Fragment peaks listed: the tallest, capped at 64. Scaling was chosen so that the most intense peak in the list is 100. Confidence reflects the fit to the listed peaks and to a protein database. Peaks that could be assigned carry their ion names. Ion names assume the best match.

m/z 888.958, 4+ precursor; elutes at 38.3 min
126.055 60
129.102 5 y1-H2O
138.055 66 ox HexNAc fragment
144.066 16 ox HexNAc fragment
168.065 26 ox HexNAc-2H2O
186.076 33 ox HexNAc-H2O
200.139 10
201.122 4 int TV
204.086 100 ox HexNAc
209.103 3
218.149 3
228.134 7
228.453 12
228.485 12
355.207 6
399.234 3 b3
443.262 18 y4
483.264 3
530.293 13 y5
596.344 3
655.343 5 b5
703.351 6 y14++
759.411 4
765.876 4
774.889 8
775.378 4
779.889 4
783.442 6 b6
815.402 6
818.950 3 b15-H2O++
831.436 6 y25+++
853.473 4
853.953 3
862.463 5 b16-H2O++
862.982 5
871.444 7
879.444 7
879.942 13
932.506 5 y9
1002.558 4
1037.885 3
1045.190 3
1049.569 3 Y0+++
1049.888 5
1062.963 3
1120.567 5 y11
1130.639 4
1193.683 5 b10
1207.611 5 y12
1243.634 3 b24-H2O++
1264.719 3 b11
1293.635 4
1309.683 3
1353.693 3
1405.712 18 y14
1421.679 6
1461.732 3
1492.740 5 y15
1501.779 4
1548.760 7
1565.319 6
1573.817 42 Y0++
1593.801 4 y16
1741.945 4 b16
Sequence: RLEQQKPTVIATSTTSPTSSTTSTISPAQK plus O-linked sugar of composition HexNAc2 (+406.159 Da), site not determined (prob. 90%)
Measured neutral mass: 3551.803 Da

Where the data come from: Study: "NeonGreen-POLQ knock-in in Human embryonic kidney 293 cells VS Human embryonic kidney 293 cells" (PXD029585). The sample was prepared from Homo sapiens. Experimental condition: strain: HEK-293T; material: nuclear extract; extract: mNeonGreen-Trap immunoprecipitation. Digestion was done with trypsin. Spectra were recorded on Orbitrap Exploris 480 using HCD fragmentation.